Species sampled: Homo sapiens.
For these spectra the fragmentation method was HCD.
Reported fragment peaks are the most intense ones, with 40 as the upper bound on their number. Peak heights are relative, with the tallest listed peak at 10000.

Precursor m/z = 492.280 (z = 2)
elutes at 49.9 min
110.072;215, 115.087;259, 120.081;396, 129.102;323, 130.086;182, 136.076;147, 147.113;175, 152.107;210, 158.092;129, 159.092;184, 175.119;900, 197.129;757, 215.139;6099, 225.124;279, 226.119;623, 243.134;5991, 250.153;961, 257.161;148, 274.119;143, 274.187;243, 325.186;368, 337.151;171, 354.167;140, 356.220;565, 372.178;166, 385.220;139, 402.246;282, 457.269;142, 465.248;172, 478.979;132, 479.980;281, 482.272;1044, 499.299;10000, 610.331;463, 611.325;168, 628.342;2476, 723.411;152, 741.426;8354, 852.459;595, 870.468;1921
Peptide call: LELEPQVR
Estimated probability: 99%
Modifications: none
Formula: C43H74N12O14
Cleavages seen: 7 of 7
Species: Homo sapiens
Stretches of unproven order: none
Peak annotations: y1-NH3 158.092, y1 175.119, a2 215.139, b2-H2O 225.124, PQ internal 226.119, b2 243.134, y4++ 250.153, y2-NH3 257.161, y2 274.187, PQV internal 325.186, ELE-H2O internal 354.167, b3 356.220, ELE internal 372.178, y3-NH3 385.220, y3 402.246, y4-NH3 482.272, y4 499.299, y5-H2O 610.331, y5 628.342, y6-H2O 723.411, y6 741.426, y7-H2O 852.459, y7 870.468